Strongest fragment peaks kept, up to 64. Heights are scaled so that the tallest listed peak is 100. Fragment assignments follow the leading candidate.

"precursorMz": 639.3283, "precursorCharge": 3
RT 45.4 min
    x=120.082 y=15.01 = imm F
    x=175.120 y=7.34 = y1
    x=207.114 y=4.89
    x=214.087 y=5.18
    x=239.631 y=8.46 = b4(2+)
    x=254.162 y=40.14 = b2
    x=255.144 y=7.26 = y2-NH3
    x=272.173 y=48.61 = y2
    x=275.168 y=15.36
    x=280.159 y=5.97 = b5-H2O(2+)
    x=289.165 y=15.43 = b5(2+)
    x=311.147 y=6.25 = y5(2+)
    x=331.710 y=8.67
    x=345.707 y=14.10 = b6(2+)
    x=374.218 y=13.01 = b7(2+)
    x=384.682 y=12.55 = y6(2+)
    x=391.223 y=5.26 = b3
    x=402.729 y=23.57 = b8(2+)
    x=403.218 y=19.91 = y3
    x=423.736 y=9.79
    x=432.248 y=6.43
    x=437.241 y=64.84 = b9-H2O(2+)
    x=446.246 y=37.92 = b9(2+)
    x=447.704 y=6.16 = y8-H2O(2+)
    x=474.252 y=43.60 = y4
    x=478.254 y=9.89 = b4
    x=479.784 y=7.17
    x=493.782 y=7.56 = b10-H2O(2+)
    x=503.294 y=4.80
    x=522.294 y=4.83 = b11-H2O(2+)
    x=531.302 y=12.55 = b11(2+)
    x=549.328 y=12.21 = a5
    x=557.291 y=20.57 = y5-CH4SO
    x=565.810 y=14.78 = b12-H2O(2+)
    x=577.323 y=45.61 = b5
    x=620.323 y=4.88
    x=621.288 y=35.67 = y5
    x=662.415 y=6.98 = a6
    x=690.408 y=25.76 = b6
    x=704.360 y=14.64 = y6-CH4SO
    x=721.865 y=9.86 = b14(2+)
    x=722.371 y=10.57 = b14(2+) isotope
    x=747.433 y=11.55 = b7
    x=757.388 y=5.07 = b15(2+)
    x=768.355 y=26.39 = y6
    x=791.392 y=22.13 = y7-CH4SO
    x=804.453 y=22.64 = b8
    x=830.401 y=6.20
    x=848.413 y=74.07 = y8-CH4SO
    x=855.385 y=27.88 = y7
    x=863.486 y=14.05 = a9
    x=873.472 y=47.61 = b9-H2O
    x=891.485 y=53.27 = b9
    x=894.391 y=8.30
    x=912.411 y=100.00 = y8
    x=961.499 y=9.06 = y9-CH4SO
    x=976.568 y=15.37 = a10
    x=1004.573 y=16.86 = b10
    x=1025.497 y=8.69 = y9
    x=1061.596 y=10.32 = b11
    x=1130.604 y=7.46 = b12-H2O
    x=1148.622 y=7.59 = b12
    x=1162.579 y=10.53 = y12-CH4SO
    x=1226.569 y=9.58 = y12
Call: RPHSVIGGSLGSFM[Oxidation]AMPR
Certainty: very strong, 99%
Chemical formula: C82H134N26O23S2 | Theoretical neutral mass: 1914.9557 Da | Explained intensity: 93% | Order taken from the database: R1-P2

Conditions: Source organism: Homo sapiens. Proteins were proteolysed with trypsin. The method of fragmentation was HCD.